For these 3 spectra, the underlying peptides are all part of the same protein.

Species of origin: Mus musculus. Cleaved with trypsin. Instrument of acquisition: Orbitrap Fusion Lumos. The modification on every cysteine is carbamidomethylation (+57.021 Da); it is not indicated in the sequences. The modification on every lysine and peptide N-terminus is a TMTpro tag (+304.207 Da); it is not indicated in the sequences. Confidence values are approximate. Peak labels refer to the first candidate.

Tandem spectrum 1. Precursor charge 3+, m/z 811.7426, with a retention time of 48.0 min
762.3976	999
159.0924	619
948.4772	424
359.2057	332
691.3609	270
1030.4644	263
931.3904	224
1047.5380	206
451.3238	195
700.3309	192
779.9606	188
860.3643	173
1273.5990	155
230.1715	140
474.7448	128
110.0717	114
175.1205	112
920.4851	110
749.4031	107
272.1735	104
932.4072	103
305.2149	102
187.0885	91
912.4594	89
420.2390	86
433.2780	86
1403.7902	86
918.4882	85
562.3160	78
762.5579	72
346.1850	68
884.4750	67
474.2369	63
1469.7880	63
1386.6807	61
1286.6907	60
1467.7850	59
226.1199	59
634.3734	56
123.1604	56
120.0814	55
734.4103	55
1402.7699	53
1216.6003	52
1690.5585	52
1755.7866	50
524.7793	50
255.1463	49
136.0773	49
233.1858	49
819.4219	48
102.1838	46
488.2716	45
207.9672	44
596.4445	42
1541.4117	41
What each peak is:
175.1205 → y1 +R
272.1735 → y2 +P
359.2057 → y3 +S
474.2369 → y4 +D
700.3309 → y6 +PE
860.3643 → y7 +C
931.3904 → y8 +A
1030.4644 → y9 +V
1273.5990 → y12 +GSV
1386.6807 → y13 +I
433.2780 → b1 +Q
562.3160 → b2 +E
691.3609 → b3 +E
762.3976 → b4 +A
948.4772 → b5 +W
1047.5380 → b6 +V
255.1463 → y2-17
1286.6907 → b9-18
920.4851 → a5
159.0924 → imm W
305.2149 → intact tag
Best candidate: QEEAWVIGSVVACPEDSPR - high

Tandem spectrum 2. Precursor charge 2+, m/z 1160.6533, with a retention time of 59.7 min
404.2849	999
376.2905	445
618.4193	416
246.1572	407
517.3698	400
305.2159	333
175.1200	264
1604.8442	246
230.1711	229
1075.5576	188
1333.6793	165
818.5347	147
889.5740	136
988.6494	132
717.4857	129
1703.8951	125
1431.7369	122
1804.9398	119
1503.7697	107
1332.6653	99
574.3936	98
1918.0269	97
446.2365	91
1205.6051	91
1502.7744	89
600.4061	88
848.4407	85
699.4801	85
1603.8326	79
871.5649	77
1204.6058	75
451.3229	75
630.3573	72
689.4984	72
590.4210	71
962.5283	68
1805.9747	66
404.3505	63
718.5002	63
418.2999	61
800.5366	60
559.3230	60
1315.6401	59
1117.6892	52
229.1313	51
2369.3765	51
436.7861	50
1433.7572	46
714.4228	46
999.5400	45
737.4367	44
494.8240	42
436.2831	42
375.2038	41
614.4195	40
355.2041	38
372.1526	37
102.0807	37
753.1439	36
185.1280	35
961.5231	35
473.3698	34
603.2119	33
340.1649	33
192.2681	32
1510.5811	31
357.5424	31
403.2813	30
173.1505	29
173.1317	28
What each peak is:
175.1200 → y1 +R
246.1572 → y2 +A
375.2038 → y3 +E
446.2365 → y4 +A
559.3230 → y5 +L
630.3573 → y6 +A
848.4407 → y8 +MS
961.5231 → y9 +L
1075.5576 → y10 +N
1204.6058 → y11 +E
1332.6653 → y12 +Q
1431.7369 → y13 +V
1502.7744 → y14 +A
1603.8326 → y15 +T
404.2849 → b1 +V
517.3698 → b2 +L
618.4193 → b3 +T
717.4857 → b4 +V
818.5347 → b5 +T
889.5740 → b6 +A
988.6494 → b7 +V
229.1313 → y2-17
1315.6401 → y12-17
600.4061 → b3-18
699.4801 → b4-18
871.5649 → b6-18
376.2905 → a1
590.4210 → a3
185.1280 → AL internal
372.1526 → QEN internal
305.2159 → intact tag
1205.6051 → y11 M+1
1503.7697 → y14 M+1
Best candidate: VLTVTAVQENLMSALAEAR - high

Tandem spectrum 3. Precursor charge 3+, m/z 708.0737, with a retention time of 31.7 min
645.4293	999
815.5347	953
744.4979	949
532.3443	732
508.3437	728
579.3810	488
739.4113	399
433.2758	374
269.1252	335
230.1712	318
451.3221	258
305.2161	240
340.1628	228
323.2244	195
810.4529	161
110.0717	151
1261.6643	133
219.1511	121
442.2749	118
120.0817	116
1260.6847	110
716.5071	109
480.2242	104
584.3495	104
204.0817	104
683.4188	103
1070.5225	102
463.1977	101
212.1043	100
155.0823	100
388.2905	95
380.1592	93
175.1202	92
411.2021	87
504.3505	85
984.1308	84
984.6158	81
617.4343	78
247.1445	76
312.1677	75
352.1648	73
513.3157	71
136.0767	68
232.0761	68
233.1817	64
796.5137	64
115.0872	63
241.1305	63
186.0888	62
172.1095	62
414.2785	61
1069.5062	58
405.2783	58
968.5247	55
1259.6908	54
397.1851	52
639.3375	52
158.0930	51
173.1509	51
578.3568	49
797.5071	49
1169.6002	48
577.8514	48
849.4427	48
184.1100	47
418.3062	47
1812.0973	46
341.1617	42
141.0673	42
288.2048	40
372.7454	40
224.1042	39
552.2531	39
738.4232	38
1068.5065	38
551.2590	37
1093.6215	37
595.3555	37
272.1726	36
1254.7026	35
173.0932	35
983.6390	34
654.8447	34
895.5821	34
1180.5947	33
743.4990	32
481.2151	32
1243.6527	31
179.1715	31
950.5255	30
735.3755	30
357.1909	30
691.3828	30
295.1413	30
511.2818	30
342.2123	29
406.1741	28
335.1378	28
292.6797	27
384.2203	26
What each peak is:
451.3221 → y1 +K
508.3437 → y2 +G
579.3810 → y3 +A
739.4113 → y4 +C
810.4529 → y5 +A
968.5247 → y7 +GT
433.2758 → b1 +Q
532.3443 → b2 +V
645.4293 → b3 +L
744.4979 → b4 +V
815.5347 → b5 +A
511.2818 → y8-18^2
405.2783 → a1
504.3505 → a2
617.4343 → a3
716.5071 → a4
155.0823 → PG internal
158.0930 → NA-28 internal
173.0932 → TA internal
186.0888 → NA internal
204.0817 → AC-28 internal
232.0761 → AC internal
269.1252 → PGN internal
340.1628 → APGN internal
397.1851 → PGNAG internal
305.2161 → intact tag
Best candidate: QVLVAPGNAGTACAGK - high

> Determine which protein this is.
Trifunctional purine biosynthetic protein adenosine-3 (Gart, Q64737).

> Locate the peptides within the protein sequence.
QVLVAPGNAGTACAGK (29-44), VLTVTAVQENLMSALAEAR (386-404), QEEAWVIGSVVACPEDSPR (757-775).

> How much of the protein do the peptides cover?
54 of 1010 residues, which is 5%.